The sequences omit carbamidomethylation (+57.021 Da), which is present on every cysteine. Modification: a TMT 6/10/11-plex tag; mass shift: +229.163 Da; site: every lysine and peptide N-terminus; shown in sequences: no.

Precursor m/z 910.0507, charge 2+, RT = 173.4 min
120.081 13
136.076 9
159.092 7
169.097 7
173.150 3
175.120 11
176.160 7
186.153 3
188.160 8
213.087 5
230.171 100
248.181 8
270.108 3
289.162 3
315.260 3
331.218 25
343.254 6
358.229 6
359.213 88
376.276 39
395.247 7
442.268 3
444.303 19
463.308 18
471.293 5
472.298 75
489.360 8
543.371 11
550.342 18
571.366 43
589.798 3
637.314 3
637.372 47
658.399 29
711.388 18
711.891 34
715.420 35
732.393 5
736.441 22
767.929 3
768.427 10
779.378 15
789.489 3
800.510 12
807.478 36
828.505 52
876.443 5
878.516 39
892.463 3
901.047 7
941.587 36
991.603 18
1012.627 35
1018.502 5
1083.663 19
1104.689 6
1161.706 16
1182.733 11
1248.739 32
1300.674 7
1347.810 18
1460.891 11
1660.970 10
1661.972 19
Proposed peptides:
#1 EIVSGLLAAVSSSK (prob. 0.99)
PTMs: only the fixed ones | Calculated mass: 1818.0868 Da | Intensity explained: 78% | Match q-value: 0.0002 | Source protein: Protein ITPRID2 (ITPRID2, P28290) | Residues: 1237-1250 | Protein's organism: Homo sapiens | Order not fixed by the main ion series: none
Assignments: 376.276 -> y1, 463.308 -> y2, 550.342 -> y3, 637.372 -> y4, 736.441 -> y5, 807.478 -> y6, 878.516 -> y7, 991.603 -> y8, 1104.689 -> y9, 1161.706 -> y10, 1248.739 -> y11, 1347.810 -> y12, 1460.891 -> y13, 359.213 -> b1, 472.298 -> b2, 571.366 -> b3, 658.399 -> b4, 715.420 -> b5, 828.505 -> b6, 941.587 -> b7, 1012.627 -> b8, 1083.663 -> b9, 1182.733 -> b10, 331.218 -> a1, 444.303 -> a2, 543.371 -> a3, 800.510 -> a6, 901.047 -> precursor-18(2+), 230.171 -> cleaved tag

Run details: Taxon: Homo sapiens. Cryo-pulverized tissue lysed in 8 M urea, reduced, alkylated, LysC/trypsin digested, TMT 10-plex labelled, high-pH reversed-phase fractionated (24 fractions), nanoLC C18 50 cm, 180 min gradient, Q Exactive DDA HCD. The sample was digested using trypsin. Measured on Q Exactive (HCD).